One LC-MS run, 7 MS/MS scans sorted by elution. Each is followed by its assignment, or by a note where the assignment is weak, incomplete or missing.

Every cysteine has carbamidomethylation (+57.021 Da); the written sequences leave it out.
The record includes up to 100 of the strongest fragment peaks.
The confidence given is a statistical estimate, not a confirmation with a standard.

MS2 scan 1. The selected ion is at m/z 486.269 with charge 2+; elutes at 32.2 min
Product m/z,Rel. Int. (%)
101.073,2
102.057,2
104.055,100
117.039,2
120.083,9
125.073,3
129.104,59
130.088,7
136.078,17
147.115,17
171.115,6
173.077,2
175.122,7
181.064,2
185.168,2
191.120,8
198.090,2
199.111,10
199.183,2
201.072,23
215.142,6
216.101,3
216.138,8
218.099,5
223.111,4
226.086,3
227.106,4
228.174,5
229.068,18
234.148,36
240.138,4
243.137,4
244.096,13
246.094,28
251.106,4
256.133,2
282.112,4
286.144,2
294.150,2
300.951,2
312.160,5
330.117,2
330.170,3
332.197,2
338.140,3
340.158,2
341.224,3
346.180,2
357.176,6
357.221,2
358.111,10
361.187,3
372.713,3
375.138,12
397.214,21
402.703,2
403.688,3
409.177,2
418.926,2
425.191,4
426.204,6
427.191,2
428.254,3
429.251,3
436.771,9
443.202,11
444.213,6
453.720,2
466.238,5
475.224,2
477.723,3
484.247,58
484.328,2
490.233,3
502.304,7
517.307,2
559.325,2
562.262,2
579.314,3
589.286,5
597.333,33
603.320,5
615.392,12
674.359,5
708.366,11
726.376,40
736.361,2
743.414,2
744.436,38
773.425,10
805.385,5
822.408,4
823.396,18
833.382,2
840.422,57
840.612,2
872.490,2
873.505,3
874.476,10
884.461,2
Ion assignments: 175.122 y1 +R, 361.187 y3 +GE, 490.233 y4 +E, 603.320 y5 +I, 773.425 y7 +GI, 874.476 y8 +T, 199.111 b2 +PT, 256.133 b3 +G, 171.115 a2, 102.057 imm. E
Putative IDs:
1. PTGIIEGER (0.75)
2. another sequence or form (0.25)
Precursor neutral mass: 970.523 Da

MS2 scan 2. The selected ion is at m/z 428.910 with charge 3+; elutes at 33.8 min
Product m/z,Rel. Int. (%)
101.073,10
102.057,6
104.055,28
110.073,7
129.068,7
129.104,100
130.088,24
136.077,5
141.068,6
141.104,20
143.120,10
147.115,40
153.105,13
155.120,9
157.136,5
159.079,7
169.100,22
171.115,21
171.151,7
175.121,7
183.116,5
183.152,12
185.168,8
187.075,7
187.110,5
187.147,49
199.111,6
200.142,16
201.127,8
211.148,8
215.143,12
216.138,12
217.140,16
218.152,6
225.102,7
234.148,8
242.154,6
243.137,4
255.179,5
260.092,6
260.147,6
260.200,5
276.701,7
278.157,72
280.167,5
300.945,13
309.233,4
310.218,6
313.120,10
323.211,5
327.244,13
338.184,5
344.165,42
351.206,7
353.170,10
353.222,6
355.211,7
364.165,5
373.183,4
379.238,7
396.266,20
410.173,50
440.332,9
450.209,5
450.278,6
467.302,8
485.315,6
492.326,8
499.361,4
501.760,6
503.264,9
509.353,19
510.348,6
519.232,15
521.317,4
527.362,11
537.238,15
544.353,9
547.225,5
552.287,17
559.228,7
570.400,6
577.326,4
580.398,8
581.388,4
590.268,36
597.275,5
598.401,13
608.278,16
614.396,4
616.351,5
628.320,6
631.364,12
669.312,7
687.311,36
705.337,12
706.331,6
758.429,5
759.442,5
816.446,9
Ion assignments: none
Putative IDs: unknown
Precursor neutral mass: 1283.708 Da

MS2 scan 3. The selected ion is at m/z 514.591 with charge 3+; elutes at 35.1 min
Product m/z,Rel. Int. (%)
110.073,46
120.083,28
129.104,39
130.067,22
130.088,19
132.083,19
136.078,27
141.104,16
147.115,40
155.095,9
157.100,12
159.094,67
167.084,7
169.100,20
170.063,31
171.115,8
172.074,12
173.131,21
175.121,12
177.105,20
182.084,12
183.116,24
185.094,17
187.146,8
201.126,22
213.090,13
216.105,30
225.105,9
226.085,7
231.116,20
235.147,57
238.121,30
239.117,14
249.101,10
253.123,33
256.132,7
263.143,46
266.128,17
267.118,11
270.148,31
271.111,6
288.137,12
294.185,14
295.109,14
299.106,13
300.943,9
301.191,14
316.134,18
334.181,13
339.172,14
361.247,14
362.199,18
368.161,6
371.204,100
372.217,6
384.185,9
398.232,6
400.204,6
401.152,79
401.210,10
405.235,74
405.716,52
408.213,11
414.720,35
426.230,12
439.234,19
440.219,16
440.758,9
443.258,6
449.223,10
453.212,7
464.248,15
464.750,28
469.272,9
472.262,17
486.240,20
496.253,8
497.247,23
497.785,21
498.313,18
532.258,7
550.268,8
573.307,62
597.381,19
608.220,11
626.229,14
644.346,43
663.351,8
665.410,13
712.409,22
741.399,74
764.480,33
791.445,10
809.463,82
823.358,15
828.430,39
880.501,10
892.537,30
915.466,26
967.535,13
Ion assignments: 147.115 y1 +K, 361.247 y3 +TL, 498.313 y4 +H, 597.381 y5 +V, 712.409 y6 +D, 809.463 y7 +P, 405.235 y7 2+, 880.501 y8 +A, 440.758 y8 2+, 967.535 y9 +S, 371.204 y11 3+ +GS, 316.134 b2 +WE, 129.104 y1-H2O, 130.088 y1-NH3, 791.445 y7-H2O, 288.137 a2, 238.121 int(SAP-H2O), 256.132 int(SAP), 449.223 int(PDVH), 453.212 int(DVHT), 550.268 int(PDVHT), 663.351 int(PDVHTL), 110.073 imm. H, 159.094 imm. W
Putative IDs:
1. WENGSSAPDVHTLK as its M+1 isotope (0.70)
2. WEN[Deamidated]GSSAPDVHTLK (0.30)
Precursor neutral mass: 1540.751 Da (M+1 peak)

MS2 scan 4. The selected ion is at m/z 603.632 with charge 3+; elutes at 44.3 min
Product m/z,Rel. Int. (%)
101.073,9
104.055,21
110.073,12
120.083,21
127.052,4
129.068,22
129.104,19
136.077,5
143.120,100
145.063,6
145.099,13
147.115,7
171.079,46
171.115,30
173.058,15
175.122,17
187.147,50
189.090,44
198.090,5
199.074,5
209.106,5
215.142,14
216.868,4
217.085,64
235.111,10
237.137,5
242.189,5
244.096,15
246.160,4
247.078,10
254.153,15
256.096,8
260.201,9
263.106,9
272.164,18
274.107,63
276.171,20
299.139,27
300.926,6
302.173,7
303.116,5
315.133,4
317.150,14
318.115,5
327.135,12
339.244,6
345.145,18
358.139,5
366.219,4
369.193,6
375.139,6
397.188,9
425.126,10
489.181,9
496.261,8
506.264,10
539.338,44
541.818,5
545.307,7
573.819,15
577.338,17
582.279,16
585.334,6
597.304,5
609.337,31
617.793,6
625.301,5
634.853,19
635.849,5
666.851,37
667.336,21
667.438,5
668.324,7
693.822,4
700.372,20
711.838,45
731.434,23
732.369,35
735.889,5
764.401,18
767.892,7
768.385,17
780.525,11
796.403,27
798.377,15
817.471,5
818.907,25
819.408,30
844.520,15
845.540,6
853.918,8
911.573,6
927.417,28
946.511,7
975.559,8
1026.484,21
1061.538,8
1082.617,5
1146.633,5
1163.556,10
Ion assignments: 175.122 y1 +R, 246.160 y2 +A, 302.173 y5 2+ +PM[Oxidation]L, 731.434 y6 +K, 366.219 y6 2+, 844.520 y7 +L, 975.559 y8 +M, 545.307 y9 2+ +N, 1146.633 y10 +G, 573.819 y10 2+, 609.337 y11 2+ +A, 666.851 y12 2+ +D, 732.369 y13 2+ +M, 767.892 y14 2+ +A, 796.403 y15 2+ +G, 853.918 y16 2+ +D, 217.085 b2 +TD, 274.107 b3 +G, 345.145 b4 +A, 539.338 y5-CH4SO, 667.438 y6-CH4SO, 780.525 y7-CH4SO, 541.818 y10-CH4SO 2+, 577.338 y11-CH4SO 2+, 634.853 y12-CH4SO 2+, 700.372 y13-CH4SO 2+, 735.889 y14-CH4SO 2+, 764.401 y15-CH4SO 2+, 199.074 b2-H2O, 256.096 b3-H2O, 327.135 b4-H2O, 189.090 a2, 317.150 a4, 244.096 int(DGA), 303.116 int(GNM), 318.115 int(AMD), 339.244 int(LKP), 358.139 int(DAGN), 375.139 int(DGAM), 104.055 imm. M
Putative IDs:
1. TDGAMDAGNMLKPM[Oxidation]LAR as its M+1 isotope (0.98)
Matched intensity: 44%
Bonds covered: 14 of 16
Precursor neutral mass: 1807.874 Da (M+1 peak)
Order not fixed by the main ion series: P13-L15

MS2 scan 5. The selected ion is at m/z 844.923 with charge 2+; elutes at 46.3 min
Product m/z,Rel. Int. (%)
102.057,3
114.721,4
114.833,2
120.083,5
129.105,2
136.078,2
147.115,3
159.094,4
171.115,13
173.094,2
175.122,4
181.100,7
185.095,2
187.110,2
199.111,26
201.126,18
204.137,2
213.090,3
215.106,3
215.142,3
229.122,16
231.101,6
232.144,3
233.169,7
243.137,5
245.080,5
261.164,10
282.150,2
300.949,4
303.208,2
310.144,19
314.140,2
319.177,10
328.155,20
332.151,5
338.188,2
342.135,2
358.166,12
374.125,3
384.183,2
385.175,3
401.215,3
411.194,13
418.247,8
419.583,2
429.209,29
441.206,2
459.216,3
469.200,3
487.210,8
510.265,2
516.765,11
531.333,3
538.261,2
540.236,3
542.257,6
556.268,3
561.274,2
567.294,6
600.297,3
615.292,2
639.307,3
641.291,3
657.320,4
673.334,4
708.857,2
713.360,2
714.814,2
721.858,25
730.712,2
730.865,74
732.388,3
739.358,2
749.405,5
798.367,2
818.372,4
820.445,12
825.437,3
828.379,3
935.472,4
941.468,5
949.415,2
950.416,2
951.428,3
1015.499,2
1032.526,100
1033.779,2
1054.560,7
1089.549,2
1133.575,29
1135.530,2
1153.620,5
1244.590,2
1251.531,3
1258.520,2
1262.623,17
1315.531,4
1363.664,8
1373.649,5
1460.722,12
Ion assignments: 175.122 y1 +R, 232.144 y2 +G, 319.177 y3 +S, 418.247 y4 +V, 531.333 y5 +I, 749.405 y6 +W[Dioxidation], 820.445 y7 +A, 935.472 y8 +D, 1032.526 y9 +P, 516.765 y9 2+, 1133.575 y10 +T, 567.294 y10 2+, 1262.623 y11 +E, 1363.664 y12 +T, 1460.722 y13 +P, 730.865 y13 2+, 229.122 b2 +VE, 556.268 b5 +PTE, 657.320 b6 +T, 1015.499 y9-NH3, 673.334 y12-H2O 2+, 721.858 y13-H2O 2+, 538.261 b5-H2O, 639.307 b6-H2O, 201.126 a2, 171.115 int(PT-CO), 181.100 int(PT-H2O), 185.095 int(PD-CO), 187.110 int(VS), 199.111 int(PT), 213.090 int(PD), 231.101 int(TE), 310.144 int(EPT-H2O), 314.140 int(TPD), 328.155 int(EPT), 332.151 int(TET), 385.175 int(TPDA), 641.291 int(PTETPD), 102.057 imm. E, 159.094 imm. W
Putative IDs:
1. VEPTETPDAW[Dioxidation]IVSGR (0.90)
Matched intensity: 68%
Bonds covered: 13 of 14
Precursor neutral mass: 1687.831 Da
Order not fixed by the main ion series: V1-E2

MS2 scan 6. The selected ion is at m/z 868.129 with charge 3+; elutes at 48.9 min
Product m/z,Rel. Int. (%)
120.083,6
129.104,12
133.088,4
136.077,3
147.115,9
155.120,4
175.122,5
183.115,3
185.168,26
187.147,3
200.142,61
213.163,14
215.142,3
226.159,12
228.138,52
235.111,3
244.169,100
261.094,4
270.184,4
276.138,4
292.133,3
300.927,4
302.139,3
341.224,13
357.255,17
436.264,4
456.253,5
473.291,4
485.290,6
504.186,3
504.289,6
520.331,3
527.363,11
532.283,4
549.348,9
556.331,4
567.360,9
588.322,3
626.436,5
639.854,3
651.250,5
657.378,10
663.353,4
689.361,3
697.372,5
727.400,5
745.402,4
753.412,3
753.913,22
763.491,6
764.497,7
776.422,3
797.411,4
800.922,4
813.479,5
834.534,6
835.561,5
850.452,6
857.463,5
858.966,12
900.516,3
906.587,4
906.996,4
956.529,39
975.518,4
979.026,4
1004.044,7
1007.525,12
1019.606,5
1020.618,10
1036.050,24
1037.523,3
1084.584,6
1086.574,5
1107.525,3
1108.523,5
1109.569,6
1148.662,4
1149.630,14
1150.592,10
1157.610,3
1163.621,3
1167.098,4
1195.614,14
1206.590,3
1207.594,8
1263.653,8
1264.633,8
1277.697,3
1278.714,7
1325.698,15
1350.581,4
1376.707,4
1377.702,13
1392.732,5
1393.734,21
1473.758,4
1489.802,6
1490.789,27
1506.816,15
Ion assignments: 175.122 y1 +R, 485.290 y5, 556.331 y6 +A, 657.378 y7 +T, 813.479 y9 +GV, 1086.574 y12 +EGS, 1157.610 y13 +A, 1325.698 y15 +PA, 663.353 y15 2+, 727.400 y16 2+ +K, 800.922 y17 2+ +M[Oxidation], 857.463 y18 2+ +L, 906.996 y19 2+ +V, 979.026 y21 2+ +GS, 1007.525 y22 2+ +G, 1036.050 y23 2+ +G, 1167.098 y25 2+ +N[Deamidated]F, 1195.614 y26 2+ +G, 797.411 y26 3+, 213.163 b2 +VL, 270.184 b3 +G, 532.283 b5 +N[Deamidated]F, 1004.044 y23-CH4SO 2+, 185.168 a2, 504.289 a5, 120.083 imm. F
Putative IDs:
1. VLGN[Deamidated]FGGGSVLM[Oxidation]KPAAEGSGVTAGGPVR (0.98)
Matched intensity: 22%
Bonds covered: 17 of 27
Precursor neutral mass: 2601.365 Da
Order not fixed by the main ion series: V1-L2, N4-F5, G8-S9, P14-A15, E17-S19, G20-V21, G24-V27

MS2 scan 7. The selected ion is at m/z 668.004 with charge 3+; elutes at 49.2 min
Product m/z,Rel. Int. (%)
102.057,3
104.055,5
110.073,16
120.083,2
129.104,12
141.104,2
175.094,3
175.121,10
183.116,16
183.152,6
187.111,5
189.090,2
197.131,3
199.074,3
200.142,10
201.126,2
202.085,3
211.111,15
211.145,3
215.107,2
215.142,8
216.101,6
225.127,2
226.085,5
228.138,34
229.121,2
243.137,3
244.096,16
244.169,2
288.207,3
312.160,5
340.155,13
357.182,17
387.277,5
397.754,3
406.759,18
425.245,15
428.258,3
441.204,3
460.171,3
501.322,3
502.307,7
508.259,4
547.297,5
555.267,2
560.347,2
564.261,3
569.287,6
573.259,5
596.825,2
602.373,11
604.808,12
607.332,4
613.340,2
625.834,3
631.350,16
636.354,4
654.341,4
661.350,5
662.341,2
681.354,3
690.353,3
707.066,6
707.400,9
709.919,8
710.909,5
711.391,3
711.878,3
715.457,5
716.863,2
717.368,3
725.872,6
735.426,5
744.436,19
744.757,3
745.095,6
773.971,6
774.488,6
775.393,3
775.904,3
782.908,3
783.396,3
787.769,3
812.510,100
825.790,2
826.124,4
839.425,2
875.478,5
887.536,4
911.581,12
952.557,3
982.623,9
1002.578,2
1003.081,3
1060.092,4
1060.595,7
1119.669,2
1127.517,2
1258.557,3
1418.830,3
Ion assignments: 175.121 y1 +R, 288.207 y2 +I, 387.277 y3 +V, 502.307 y4 +D, 631.350 y5 +E, 744.436 y6 +L, 875.478 y7 +M, 200.142 b2 +KA, 428.258 b4 +DL, 357.182 b7 2+ +N[Ammonia-loss]TS, 1127.517 b11, 564.261 b11 2+, 1258.557 b12 +M, 613.340 y5-H2O, 183.116 b2-NH3, 102.057 imm. E, 104.055 imm. M
Putative IDs:
1. KADLN[Ammonia-loss]TSNDNAMLEDVIR (0.30)
2. KADLNTSN[Ammonia-loss]DNAMLEDVIR (0.20)
3. KADLNTSNDN[Ammonia-loss]AMLEDVIR (0.20)
4. another sequence or form (0.30)
Precursor neutral mass: 2000.990 Da

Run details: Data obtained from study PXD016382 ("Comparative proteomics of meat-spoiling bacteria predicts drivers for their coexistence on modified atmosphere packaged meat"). Experimental condition: material: bacterial cells; medium: meat simulation medium; time: exponential growth phase. Protease for the digest: trypsin. Spectra were acquired by HCD fragmentation; the instrument was Q Exactive HF-X.